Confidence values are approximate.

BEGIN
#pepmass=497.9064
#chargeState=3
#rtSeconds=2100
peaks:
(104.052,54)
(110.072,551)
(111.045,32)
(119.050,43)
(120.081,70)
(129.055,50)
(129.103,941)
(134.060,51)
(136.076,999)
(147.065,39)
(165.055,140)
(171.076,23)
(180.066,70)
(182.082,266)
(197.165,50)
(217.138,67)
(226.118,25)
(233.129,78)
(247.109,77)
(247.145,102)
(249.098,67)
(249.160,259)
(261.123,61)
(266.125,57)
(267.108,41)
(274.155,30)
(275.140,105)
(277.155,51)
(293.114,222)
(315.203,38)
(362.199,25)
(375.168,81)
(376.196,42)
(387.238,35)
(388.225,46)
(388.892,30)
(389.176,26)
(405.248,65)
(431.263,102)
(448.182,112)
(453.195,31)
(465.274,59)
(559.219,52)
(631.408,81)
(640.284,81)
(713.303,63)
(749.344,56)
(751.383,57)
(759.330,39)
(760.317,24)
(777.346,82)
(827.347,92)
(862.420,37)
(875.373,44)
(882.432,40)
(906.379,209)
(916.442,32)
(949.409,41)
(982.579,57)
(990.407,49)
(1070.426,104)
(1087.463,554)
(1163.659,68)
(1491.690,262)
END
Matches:
- KYLPYNHQHEY (very high, 99%)
Mods: none
Formula: C70H94N18O19
Error: +2.1 ppm
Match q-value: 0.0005
Species: Homo sapiens
Neutral mass: 1490.697 Da
Residues whose order the peaks leave open: K1-L3, H7-Q8, H9-E10
Matched peaks: 110.072 [imm(H)]; 136.076 [imm(Y)]; 182.082 [y1]; 233.129 [PY-CO internal]; 249.098 [HE-H2O internal]; 249.160 [YL-CO internal]; 261.123 [PY internal]; 266.125 [HQ internal]; 267.108 [HE internal]; 274.155 [b2-H2O]; 275.140 [b2-NH3]; 277.155 [YL internal]; 293.114 [y2-H2O]; 375.168 [PYN internal]; 387.238 [b3-H2O]; 388.225 [b3-NH3]; 405.248 [b3]; 448.182 [y3]; 559.219 [y4-NH3]; 640.284 [PYNHQ internal]; 713.303 [y5]; 777.346 [PYNHQH internal]; 827.347 [y6]; 990.407 [y7]; 1070.426 [y8-NH3]; 1087.463 [y8]

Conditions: The sample was prepared from Homo sapiens. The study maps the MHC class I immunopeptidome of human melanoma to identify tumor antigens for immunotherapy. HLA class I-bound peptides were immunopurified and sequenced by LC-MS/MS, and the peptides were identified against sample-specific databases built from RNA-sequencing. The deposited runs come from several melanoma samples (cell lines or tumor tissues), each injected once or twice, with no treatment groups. Recorded for this sample: extract: MHC class I immunoprecipitated peptides. Digestion: none; peptides measured without protease treatment. Data acquired on orbitrap.